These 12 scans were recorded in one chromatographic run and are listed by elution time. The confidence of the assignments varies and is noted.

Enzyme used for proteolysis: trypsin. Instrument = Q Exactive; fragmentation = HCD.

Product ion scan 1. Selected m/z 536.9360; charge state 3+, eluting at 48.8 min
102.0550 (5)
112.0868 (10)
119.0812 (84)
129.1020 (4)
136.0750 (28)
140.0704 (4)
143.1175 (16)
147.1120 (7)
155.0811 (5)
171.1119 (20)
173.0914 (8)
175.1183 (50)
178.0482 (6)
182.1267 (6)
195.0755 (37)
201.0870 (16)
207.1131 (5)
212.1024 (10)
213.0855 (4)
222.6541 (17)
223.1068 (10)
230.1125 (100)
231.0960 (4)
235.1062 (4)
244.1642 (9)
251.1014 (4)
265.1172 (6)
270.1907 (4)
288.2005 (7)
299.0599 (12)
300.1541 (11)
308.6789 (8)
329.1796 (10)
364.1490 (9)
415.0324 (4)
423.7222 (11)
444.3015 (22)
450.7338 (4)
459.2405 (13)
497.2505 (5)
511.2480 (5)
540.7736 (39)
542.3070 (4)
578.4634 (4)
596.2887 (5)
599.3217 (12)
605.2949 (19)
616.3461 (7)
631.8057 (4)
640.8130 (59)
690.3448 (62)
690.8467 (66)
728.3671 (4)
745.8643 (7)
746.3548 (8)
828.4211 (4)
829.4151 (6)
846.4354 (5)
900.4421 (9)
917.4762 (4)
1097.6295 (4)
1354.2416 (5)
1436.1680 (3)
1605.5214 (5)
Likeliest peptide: TQVAEYATEGDLRR
Match probability: 0.99
Peak identities: 175.1183 [y1], 444.3015 [y3], 222.6541 [y3++], 616.3461 [y5], 308.6789 [y5++], 846.4354 [y7], 423.7222 [y7++], 917.4762 [y8], 459.2405 [y8++], 540.7736 [y9++], 605.2949 [y10++], 640.8130 [y11++], 690.3448 [y12++], 230.1125 [b2], 329.1796 [b3], 542.3070 [y4-NH3], 599.3217 [y5-NH3], 728.3671 [y6-NH3], 828.4211 [y7-H2O], 829.4151 [y7-NH3], 900.4421 [y8-NH3], 450.7338 [y8-NH3++], 596.2887 [y10-H2O++], 631.8057 [y11-H2O++], 745.8643 [y13-NH3++], 212.1024 [b2-H2O], 213.0855 [b2-NH3], 511.2480 [b5-H2O], 143.1175 [int(VA-CO)], 155.0811 [int(AT-H2O)], 171.1119 [int(VA)], 173.0914 [int(AT)], 201.0870 [int(AE)], 207.1131 [int(YA-CO)], 231.0960 [int(TE)], 235.1062 [int(YA)], 270.1907 [int(LR)], 300.1541 [int(VAE)], 364.1490 [int(AEY)], 102.0550 [immonium E], 112.0868 [immonium R-NH3], 136.0750 [immonium Y], 690.8467 [y12++ isotope]

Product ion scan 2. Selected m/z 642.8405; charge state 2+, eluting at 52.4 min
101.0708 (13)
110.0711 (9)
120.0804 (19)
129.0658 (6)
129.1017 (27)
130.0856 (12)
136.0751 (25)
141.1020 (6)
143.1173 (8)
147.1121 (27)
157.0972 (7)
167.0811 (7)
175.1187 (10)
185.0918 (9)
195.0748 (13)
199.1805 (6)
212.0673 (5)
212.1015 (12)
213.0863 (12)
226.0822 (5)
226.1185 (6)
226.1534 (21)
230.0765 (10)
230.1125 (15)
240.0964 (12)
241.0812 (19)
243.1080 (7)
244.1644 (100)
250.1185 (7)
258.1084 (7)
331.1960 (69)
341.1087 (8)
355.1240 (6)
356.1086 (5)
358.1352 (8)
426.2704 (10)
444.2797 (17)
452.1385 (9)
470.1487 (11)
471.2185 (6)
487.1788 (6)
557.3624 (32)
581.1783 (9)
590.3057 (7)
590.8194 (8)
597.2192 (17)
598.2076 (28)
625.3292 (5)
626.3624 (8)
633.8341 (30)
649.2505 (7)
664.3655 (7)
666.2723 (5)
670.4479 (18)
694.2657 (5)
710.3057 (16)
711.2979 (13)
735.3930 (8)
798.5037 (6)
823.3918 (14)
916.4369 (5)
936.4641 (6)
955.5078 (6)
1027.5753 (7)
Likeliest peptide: QEDNQLILSPK
Match probability: 0.99
Peak identities: 147.1121 [y1], 244.1644 [y2], 331.1960 [y3], 444.2797 [y4], 557.3624 [y5], 670.4479 [y6], 798.5037 [y7], 1027.5753 [y9], 258.1084 [b2], 487.1788 [b4], 129.1017 [y1-H2O], 130.0856 [y1-NH3], 226.1534 [y2-H2O], 426.2704 [y4-H2O], 240.0964 [b2-H2O], 241.0812 [b2-NH3], 355.1240 [b3-H2O], 356.1086 [b3-NH3], 470.1487 [b4-NH3], 597.2192 [b5-H2O], 598.2076 [b5-NH3], 710.3057 [b6-H2O], 711.2979 [b6-NH3], 823.3918 [b7-H2O], 101.0708 [a1], 230.1125 [a2], 633.8341 [precursor-H2O++], 157.0972 [int(SP-CO)], 167.0811 [int(SP-H2O)], 185.0918 [int(SP)], 230.0765 [int(DN)], 243.1080 [int(NQ)], 358.1352 [int(DNQ)], 471.2185 [int(DNQL)]

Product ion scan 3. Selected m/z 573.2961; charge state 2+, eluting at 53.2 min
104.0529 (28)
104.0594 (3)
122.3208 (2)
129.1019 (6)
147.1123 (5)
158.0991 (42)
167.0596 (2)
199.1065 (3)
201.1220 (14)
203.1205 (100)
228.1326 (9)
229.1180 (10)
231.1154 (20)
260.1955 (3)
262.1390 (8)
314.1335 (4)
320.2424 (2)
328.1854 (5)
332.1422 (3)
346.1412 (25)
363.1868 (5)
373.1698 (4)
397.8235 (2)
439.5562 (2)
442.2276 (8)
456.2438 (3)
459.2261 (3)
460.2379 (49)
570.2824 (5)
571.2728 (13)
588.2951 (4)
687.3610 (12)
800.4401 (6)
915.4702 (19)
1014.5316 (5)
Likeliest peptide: MVDIVQPTDK
Match probability: 0.99
Peak identities: 147.1123 [y1], 262.1390 [y2], 363.1868 [y3], 460.2379 [y4], 588.2951 [y5], 687.3610 [y6], 800.4401 [y7], 915.4702 [y8], 1014.5316 [y9], 231.1154 [b2], 346.1412 [b3], 459.2261 [b4], 129.1019 [y1-H2O], 442.2276 [y4-H2O], 570.2824 [y5-H2O], 571.2728 [y5-NH3], 203.1205 [a2], 199.1065 [int(PT)], 201.1220 [int(DI-CO)], 228.1326 [int(VQ)], 229.1180 [int(DI)], 314.1335 [int(PTD)], 328.1854 [int(VDI)], 456.2438 [int(DIVQ)], 104.0529 [immonium M]

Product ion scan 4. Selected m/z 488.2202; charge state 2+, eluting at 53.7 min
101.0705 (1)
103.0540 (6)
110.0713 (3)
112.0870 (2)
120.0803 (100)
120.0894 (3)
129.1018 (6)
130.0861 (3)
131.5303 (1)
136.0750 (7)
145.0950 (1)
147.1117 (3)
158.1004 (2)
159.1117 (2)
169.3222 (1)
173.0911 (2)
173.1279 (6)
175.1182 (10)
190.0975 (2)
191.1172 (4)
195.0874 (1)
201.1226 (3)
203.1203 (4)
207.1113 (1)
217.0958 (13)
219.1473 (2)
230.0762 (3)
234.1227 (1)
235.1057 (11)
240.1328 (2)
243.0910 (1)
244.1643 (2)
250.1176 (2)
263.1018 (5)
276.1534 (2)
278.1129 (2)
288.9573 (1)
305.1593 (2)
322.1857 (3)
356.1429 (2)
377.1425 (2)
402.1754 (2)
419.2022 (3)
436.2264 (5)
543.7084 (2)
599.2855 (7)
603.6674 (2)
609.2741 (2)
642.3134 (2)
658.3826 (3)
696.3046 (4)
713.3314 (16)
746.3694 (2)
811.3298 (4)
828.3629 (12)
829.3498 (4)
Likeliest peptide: FDNYNFR
Match probability: 0.99
Peak identities: 175.1182 [y1], 322.1857 [y2], 436.2264 [y3], 599.2855 [y4], 713.3314 [y5], 828.3629 [y6], 263.1018 [b2], 377.1425 [b3], 305.1593 [y2-NH3], 419.2022 [y3-NH3], 696.3046 [y5-NH3], 811.3298 [y6-NH3], 235.1057 [a2], 230.0762 [int(DN)], 250.1176 [int(NY-CO)], 278.1129 [int(NY)], 112.0870 [immonium R-NH3], 120.0803 [immonium F], 136.0750 [immonium Y]

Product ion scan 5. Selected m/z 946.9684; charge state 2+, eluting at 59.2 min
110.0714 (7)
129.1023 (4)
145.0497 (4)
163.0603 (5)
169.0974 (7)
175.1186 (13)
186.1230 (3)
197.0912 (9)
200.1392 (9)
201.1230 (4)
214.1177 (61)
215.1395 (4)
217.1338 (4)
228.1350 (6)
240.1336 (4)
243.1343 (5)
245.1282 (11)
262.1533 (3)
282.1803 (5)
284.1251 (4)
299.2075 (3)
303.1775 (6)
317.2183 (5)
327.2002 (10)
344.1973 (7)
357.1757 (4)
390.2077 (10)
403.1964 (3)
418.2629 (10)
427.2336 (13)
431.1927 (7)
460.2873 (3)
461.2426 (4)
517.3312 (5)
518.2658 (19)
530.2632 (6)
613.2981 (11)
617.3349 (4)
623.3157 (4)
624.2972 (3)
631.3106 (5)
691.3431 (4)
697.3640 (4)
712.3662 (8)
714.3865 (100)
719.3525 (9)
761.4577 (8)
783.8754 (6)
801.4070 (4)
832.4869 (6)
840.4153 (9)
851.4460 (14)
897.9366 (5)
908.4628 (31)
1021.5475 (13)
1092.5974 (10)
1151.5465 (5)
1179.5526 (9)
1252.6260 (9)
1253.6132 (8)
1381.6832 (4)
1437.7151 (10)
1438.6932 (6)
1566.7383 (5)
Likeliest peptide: VNIEGGAC[+57.0215]ALGHPVGASGAR
Match probability: 0.99
Peak identities: 175.1186 [y1], 303.1775 [y3], 390.2077 [y4], 461.2426 [y5], 518.2658 [y6], 617.3349 [y7], 714.3865 [y8], 851.4460 [y9], 908.4628 [y10], 1021.5475 [y11], 1092.5974 [y12], 1252.6260 [y13], 719.3525 [y16++], 1566.7383 [y17], 783.8754 [y17++], 840.4153 [y18++], 214.1177 [b2], 327.2002 [b3], 1179.5526 [b12], 697.3640 [y8-NH3], 197.0912 [b2-NH3], 623.3157 [b7-H2O], 624.2972 [b7-NH3], 186.1230 [a2], 299.2075 [a3], 200.1392 [int(NI-CO)], 215.1395 [int(IE-CO)], 228.1350 [int(NI)], 243.1343 [int(IE)], 357.1757 [int(NIE)], 110.0714 [immonium H]

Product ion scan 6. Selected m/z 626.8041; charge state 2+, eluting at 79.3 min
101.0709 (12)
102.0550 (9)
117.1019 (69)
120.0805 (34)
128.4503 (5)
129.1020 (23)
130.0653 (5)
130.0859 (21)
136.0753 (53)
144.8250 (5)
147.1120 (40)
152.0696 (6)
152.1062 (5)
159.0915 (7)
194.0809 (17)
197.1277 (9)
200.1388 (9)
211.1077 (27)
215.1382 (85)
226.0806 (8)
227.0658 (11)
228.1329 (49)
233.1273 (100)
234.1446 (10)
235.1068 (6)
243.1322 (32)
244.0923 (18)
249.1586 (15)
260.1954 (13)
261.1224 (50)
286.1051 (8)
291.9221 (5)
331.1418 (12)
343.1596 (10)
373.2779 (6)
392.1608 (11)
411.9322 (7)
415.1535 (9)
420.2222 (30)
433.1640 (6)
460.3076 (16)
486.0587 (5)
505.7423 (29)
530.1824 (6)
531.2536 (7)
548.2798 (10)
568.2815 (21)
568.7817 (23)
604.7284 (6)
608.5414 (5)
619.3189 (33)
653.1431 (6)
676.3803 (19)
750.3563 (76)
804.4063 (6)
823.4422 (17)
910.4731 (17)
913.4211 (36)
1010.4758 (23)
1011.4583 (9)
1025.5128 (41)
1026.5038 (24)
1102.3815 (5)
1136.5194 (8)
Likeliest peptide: LEPYMAQWSK
Match probability: 0.99
Peak identities: 147.1120 [y1], 234.1446 [y2], 420.2222 [y3], 548.2798 [y4], 619.3189 [y5], 750.3563 [y6], 913.4211 [y7], 1010.4758 [y8], 505.7423 [y8++], 243.1322 [b2], 129.1020 [y1-H2O], 130.0859 [y1-NH3], 531.2536 [y4-NH3], 215.1382 [a2], 331.1418 [int(MAQ)], 392.1608 [int(PYM)], 101.0709 [immonium Q], 102.0550 [immonium E], 136.0753 [immonium Y], 159.0915 [immonium W]
Probable second peptide in the scan: VQDSFSESLLK [z=2] - 228.1329 [b2], 260.1954 [y2], 343.1596 [b3], 373.2779 [y3], 460.3076 [y4], 676.3803 [y6], 1025.5128 [y9]

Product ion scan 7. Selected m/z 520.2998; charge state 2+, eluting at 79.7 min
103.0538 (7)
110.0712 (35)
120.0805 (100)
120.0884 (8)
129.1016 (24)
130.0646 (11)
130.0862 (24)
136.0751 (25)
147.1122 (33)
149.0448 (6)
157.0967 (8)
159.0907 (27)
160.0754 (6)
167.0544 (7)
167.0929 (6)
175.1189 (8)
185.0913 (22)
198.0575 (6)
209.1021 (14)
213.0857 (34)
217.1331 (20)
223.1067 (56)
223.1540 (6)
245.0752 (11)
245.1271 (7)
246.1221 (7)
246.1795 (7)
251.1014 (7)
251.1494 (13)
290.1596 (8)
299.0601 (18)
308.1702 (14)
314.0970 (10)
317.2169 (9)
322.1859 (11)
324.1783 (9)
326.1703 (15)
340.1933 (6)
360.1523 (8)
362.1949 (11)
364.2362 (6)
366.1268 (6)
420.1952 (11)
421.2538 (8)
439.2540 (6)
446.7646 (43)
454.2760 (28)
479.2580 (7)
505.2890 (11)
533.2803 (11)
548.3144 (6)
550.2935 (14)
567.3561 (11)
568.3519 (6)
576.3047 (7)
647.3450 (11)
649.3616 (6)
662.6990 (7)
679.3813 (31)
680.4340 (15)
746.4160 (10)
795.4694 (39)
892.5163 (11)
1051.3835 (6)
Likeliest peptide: FPDIIHAVK
Match probability: 0.99
Peak identities: 147.1122 [y1], 246.1795 [y2], 317.2169 [y3], 454.2760 [y4], 567.3561 [y5], 680.4340 [y6], 795.4694 [y7], 892.5163 [y8], 446.7646 [y8++], 245.1271 [b2], 360.1523 [b3], 362.1949 [b6++], 129.1016 [y1-H2O], 130.0862 [y1-NH3], 217.1331 [a2], 185.0913 [int(PD-CO)], 209.1021 [int(HA)], 213.0857 [int(PD)], 223.1540 [int(IH-CO)], 251.1494 [int(IH)], 308.1702 [int(HAV)], 322.1859 [int(IHA)], 326.1703 [int(PDI)], 421.2538 [int(IHAV)], 439.2540 [int(PDII)], 479.2580 [int(DIIH)], 647.3450 [int(PDIIHA)], 110.0712 [immonium H], 120.0805 [immonium F]

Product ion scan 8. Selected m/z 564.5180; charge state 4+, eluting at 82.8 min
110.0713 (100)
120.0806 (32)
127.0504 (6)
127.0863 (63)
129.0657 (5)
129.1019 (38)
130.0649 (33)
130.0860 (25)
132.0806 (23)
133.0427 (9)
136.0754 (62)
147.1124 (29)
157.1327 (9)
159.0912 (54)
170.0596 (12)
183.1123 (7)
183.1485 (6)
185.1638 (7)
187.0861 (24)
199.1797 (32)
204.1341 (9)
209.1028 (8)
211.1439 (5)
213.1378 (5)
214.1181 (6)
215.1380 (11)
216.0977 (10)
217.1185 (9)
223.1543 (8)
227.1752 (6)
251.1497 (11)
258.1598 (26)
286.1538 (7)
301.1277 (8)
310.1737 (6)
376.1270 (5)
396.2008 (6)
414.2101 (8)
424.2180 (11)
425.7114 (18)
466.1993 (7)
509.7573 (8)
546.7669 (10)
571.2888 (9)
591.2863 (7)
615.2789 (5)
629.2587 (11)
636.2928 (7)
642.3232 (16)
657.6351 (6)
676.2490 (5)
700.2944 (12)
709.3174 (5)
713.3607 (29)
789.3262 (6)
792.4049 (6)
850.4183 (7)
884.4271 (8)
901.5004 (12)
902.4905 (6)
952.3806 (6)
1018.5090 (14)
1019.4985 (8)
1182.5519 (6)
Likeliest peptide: VWTNC[+57.0215]YHIYPAHAAFGGYK
Match probability: 0.60
Other contenders: VWTNC[+57.0215]YHLYPAHAAFGGYK 0.40
Peak identities for the leading candidate: 147.1124 [y1], 310.1737 [y2], 424.2180 [y4], 571.2888 [y5], 642.3232 [y6], 713.3607 [y7], 850.4183 [y8], 425.7114 [y8++], 1018.5090 [y10], 509.7573 [y10++], 591.2863 [y11++], 286.1538 [b2], 129.1019 [y1-H2O], 130.0860 [y1-NH3], 258.1598 [a2], 209.1028 [int(AH)], 216.0977 [int(TN)], 223.1543 [int(HI-CO)], 251.1497 [int(HI)], 301.1277 [int(YH)], 376.1270 [int(TNC[+57.0215])], 414.2101 [int(YHI)], 110.0713 [immonium H], 120.0806 [immonium F], 133.0427 [immonium C(cam)], 136.0754 [immonium Y], 159.0912 [immonium W]

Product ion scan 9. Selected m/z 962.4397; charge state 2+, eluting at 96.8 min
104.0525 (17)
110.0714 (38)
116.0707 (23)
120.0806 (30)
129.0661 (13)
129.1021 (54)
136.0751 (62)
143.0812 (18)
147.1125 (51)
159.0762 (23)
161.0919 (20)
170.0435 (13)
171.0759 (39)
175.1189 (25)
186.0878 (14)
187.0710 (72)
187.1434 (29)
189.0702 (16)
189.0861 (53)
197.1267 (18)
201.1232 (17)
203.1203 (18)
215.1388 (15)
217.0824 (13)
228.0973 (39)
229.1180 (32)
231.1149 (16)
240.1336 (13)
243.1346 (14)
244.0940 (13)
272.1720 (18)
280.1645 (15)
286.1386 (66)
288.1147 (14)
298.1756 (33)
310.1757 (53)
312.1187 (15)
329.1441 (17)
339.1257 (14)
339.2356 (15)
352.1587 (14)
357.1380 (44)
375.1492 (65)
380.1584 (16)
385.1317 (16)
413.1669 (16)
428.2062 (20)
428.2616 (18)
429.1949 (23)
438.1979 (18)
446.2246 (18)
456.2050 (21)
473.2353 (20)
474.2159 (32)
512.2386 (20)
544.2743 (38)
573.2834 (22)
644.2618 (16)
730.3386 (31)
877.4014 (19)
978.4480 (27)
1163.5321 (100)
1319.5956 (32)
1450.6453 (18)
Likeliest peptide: STGEVMGVGQTFGEAYYK
Match probability: 0.99
Peak identities: 147.1125 [y1], 310.1757 [y2], 473.2353 [y3], 544.2743 [y4], 730.3386 [y6], 877.4014 [y7], 978.4480 [y8], 1163.5321 [y10], 1450.6453 [y13], 189.0861 [b2], 375.1492 [b4], 474.2159 [b5], 129.1021 [y1-H2O], 171.0759 [b2-H2O], 228.0973 [b3-H2O], 357.1380 [b4-H2O], 456.2050 [b5-H2O], 644.2618 [b7-H2O], 161.0919 [a2], 446.2246 [a5], 159.0762 [int(TG)], 186.0878 [int(GQ)], 187.0710 [int(GE)], 189.0702 [int(MG)], 201.1232 [int(EV-CO)], 203.1203 [int(VM-CO)], 229.1180 [int(EV)], 231.1149 [int(VM)], 286.1386 [int(GEV)], 104.0525 [immonium M], 120.0806 [immonium F], 136.0751 [immonium Y]

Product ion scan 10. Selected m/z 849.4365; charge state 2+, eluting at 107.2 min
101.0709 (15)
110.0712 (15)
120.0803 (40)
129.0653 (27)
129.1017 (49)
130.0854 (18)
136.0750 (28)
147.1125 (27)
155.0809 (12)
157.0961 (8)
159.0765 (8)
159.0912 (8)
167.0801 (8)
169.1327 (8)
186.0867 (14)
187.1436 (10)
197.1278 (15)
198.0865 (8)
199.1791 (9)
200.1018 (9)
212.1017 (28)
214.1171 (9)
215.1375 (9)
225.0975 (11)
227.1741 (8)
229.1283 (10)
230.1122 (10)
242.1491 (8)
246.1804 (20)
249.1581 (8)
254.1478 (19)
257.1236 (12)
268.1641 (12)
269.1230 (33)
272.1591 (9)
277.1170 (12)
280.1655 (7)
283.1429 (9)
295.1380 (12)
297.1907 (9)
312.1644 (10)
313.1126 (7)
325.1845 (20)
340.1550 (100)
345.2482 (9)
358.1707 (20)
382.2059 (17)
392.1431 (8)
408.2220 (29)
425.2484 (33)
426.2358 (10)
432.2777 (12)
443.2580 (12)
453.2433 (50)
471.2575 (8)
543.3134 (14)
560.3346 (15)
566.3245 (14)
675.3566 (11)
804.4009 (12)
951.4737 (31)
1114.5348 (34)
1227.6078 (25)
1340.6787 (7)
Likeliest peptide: AGAGTILYFEDQSVVK
Match probability: 0.99
Peak identities: 147.1125 [y1], 246.1804 [y2], 345.2482 [y3], 432.2777 [y4], 560.3346 [y5], 675.3566 [y6], 804.4009 [y7], 951.4737 [y8], 1114.5348 [y9], 1227.6078 [y10], 129.0653 [b2], 200.1018 [b3], 257.1236 [b4], 358.1707 [b5], 471.2575 [b6], 129.1017 [y1-H2O], 130.0854 [y1-NH3], 543.3134 [y5-NH3], 453.2433 [b6-H2O], 566.3245 [b7-H2O], 101.0709 [a2], 229.1283 [a4], 443.2580 [a6], 159.0765 [int(GT)], 186.0867 [int(GAG)], 187.1436 [int(TI-CO)], 197.1278 [int(TI-H2O)], 199.1791 [int(IL-CO)], 212.1017 [int(AGT-H2O)], 215.1375 [int(TI)], 227.1741 [int(IL)], 230.1122 [int(AGT)], 254.1478 [int(GTI-H2O)], 272.1591 [int(GTI)], 277.1170 [int(FE)], 392.1431 [int(FED)], 120.0803 [immonium F], 136.0750 [immonium Y]

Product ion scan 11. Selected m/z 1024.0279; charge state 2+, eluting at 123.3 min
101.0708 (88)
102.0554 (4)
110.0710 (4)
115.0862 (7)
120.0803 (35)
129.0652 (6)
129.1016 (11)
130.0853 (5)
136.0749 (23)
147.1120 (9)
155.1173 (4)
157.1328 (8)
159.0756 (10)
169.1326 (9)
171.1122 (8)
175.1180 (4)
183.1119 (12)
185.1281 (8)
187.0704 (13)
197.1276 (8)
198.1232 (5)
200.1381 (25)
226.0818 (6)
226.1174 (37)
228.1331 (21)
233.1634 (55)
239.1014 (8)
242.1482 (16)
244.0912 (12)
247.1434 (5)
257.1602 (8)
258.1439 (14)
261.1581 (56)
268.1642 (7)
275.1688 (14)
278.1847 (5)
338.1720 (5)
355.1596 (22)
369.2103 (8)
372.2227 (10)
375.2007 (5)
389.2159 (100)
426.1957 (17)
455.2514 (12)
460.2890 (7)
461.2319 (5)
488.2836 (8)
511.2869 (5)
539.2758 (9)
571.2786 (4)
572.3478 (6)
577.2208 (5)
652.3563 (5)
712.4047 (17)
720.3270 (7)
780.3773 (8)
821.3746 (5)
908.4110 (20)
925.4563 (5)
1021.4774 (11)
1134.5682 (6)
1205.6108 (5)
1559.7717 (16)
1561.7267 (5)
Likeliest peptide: FLQVPQEALISTMQADQK
Match probability: 0.99
Peak identities: 147.1120 [y1], 275.1688 [y2], 461.2319 [y4], 720.3270 [y6], 821.3746 [y7], 908.4110 [y8], 1021.4774 [y9], 1134.5682 [y10], 1205.6108 [y11], 1559.7717 [y14], 780.3773 [y14++], 261.1581 [b2], 389.2159 [b3], 488.2836 [b4], 129.1016 [y1-H2O], 130.0853 [y1-NH3], 257.1602 [y2-H2O], 258.1439 [y2-NH3], 571.2786 [y5-H2O], 233.1634 [a2], 460.2890 [a4], 157.1328 [int(AL-CO)], 159.0756 [int(AD-CO)], 169.1326 [int(VP-CO)], 185.1281 [int(AL)], 187.0704 [int(AD)], 197.1276 [int(VP)], 198.1232 [int(PQ-CO)], 200.1381 [int(QV-CO)], 226.1174 [int(PQ)], 228.1331 [int(QV)], 242.1482 [int(LQ)], 244.0912 [int(DQ)], 355.1596 [int(PQE)], 426.1957 [int(PQEA)], 539.2758 [int(PQEAL)], 101.0708 [immonium Q], 102.0554 [immonium E], 120.0803 [immonium F]

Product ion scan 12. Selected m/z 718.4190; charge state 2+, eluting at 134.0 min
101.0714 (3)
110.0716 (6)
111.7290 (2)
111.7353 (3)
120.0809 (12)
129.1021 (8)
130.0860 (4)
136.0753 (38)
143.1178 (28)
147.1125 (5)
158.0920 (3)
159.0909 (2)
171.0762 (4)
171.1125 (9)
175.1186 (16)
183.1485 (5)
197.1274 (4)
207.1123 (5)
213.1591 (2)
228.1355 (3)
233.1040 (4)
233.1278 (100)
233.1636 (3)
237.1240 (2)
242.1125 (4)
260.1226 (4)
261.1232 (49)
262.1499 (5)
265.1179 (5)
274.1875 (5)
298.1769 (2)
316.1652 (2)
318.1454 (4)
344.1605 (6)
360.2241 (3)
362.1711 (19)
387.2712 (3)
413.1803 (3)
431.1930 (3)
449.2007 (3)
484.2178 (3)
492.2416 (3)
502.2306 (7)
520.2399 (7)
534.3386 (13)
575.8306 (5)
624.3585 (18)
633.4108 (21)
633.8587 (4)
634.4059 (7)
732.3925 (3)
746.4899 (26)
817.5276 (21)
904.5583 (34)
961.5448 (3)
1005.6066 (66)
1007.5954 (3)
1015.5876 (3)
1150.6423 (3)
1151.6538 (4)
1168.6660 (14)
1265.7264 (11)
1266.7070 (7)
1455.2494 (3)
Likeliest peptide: AVPYTSAIVFLVR
Match probability: 0.99
Peak identities: 175.1186 [y1], 274.1875 [y2], 387.2712 [y3], 534.3386 [y4], 633.4108 [y5], 746.4899 [y6], 817.5276 [y7], 904.5583 [y8], 1005.6066 [y9], 1168.6660 [y10], 1265.7264 [y11], 171.1125 [b2], 158.0920 [y1-NH3], 1151.6538 [y10-NH3], 575.8306 [y10-H2O++], 624.3585 [y11-H2O++], 143.1178 [a2], 197.1274 [int(VP)], 213.1591 [int(IV)], 233.1278 [int(PY-CO)], 237.1240 [int(YT-CO)], 242.1125 [int(TSA-H2O)], 260.1226 [int(TSA)], 261.1232 [int(PY)], 265.1179 [int(YT)], 344.1605 [int(PYT-H2O)], 362.1711 [int(PYT)], 449.2007 [int(PYTS)], 520.2399 [int(PYTSA)], 120.0809 [immonium F], 136.0753 [immonium Y]